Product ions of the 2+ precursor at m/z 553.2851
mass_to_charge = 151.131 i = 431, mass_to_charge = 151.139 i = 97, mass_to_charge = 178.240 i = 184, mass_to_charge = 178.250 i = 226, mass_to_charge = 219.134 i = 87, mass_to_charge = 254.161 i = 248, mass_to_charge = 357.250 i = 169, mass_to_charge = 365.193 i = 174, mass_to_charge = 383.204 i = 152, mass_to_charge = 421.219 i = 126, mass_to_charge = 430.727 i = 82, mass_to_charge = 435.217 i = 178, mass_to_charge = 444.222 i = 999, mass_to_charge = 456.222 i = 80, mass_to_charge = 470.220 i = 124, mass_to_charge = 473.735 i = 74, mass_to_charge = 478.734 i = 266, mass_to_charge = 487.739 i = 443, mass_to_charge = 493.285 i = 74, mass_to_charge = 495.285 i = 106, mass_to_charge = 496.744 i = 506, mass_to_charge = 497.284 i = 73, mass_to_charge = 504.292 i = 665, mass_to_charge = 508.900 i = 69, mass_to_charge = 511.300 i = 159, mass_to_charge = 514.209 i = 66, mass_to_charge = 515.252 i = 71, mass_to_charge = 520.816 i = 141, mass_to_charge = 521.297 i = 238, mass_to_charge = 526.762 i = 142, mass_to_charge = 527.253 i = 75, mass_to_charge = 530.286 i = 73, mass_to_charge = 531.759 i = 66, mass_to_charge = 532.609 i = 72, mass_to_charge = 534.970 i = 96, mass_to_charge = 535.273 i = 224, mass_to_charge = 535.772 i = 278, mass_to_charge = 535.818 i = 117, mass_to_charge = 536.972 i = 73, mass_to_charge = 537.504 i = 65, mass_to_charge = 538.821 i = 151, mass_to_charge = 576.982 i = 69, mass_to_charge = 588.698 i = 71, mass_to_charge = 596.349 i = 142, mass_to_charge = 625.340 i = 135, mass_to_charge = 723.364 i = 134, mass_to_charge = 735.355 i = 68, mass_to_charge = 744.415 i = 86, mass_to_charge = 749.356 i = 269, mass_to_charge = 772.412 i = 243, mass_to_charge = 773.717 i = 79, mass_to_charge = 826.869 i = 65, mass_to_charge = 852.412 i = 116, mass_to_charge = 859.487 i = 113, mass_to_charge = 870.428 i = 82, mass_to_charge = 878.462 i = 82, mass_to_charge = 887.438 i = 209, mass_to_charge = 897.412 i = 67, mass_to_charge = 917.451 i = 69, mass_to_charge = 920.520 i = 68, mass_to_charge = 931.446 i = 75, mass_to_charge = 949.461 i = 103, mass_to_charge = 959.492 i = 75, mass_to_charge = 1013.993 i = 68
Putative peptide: RPEKNFDSL
Certainty: high
Chemical formula: C48H76N14O16 | Mass error: -0.7 ppm | Intensity explained: 38% | Precursor neutral mass: 1104.556 Da
Interpreted peaks: y2 = 219.134 | b2 = 254.161 | b3-H2O = 365.193 | b3 = 383.204 | b7-H2O(2+) = 435.217 | b7(2+) = 444.222 | b8-H2O(2+) = 478.734 | b8(2+) = 487.739 | b4-H2O = 493.285 | b4 = 511.300 | b5 = 625.340 | y6 = 723.364 | a6 = 744.415 | b6 = 772.412 | y7 = 852.412 | b7 = 887.438 | y8-H2O = 931.446 | y8 = 949.461

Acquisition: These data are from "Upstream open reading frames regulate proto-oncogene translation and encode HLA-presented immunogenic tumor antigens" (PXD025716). Material from Homo sapiens was analysed. Experimental condition: material: CD34-enriched hematopoietic progenitor cells from mobilized blood; clinical group: benign (no hematological malignancy); extract: HLA class I peptides (W6/32 immunoaffinity); method: nano-LC-MS/MS, Orbitrap Fusion Lumos, CID, positive. Enzyme: none (no digestion step). The fragmentation method was CID.